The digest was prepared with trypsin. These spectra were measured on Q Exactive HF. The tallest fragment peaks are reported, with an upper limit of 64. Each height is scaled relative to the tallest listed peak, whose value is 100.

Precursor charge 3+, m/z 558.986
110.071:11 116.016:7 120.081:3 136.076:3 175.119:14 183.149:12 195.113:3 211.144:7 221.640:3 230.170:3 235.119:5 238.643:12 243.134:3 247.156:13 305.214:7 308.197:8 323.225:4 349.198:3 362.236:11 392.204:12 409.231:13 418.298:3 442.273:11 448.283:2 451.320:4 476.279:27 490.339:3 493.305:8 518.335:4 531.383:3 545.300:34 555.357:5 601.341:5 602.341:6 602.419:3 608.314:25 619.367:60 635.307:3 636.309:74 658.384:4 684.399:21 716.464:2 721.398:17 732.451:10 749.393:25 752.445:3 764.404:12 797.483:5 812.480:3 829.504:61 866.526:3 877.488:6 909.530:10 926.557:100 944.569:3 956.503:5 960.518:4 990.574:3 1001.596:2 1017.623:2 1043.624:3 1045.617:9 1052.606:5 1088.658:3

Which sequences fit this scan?
  [+304.2071]-GNC[+57.0215]LPPLPLPHR (0.99)

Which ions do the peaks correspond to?
175.119 y1, 409.231 y3, 619.367 y5, 732.451 y6, 829.504 y7, 926.557 y8, 362.236 b1, 476.279 b2, 636.309 b3, 749.393 b4, 392.204 y3-NH3, 602.341 y5-NH3, 812.480 y7-NH3, 909.530 y8-NH3, 448.283 a2, 608.314 a3, 721.398 a4, 183.149 internal LP-CO, 195.113 internal PP, 211.144 internal LP, 235.119 internal PH, 308.197 internal LPP, 518.335 internal PPLPL, 110.071 immonium H, 305.214 intact tag

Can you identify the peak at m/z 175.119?
That peak, m/z 175.119, is y1: the last residue (R), charge 1+.

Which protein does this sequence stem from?
Large ribosomal subunit protein bL17m (Mrpl17, Q6PDW6), residues 128 to 139.

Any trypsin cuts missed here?
None were missed.

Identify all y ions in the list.
y1, y3, y5, y6, y7 and y8.